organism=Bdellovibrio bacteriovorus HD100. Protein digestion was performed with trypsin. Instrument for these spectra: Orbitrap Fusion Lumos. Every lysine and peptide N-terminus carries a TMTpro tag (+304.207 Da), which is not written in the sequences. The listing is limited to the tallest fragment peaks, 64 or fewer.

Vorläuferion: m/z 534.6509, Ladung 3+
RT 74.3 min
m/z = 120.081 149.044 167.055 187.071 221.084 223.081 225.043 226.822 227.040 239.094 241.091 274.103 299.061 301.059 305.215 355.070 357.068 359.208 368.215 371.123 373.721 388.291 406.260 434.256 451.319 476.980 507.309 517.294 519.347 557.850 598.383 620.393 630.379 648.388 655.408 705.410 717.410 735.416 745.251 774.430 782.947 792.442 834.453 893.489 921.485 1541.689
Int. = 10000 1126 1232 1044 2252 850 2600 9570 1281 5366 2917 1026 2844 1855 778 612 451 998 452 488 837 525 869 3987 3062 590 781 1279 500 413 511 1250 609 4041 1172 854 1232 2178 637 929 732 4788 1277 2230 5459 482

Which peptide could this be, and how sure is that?
1. TLEGELGFK (confidence 99%)

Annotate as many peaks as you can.
120.08  imm. F
648.39  b3
451.32  y1
834.45  b5
620.39  a3
655.41  y3
406.26  b1
705.41  b4
305.22  intact tag
630.38  b3-H2O
598.38  y2
519.35  b2

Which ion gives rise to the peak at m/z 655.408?
That peak, m/z 655.408, is y3: the last 3 residues (GFK), charge 1+.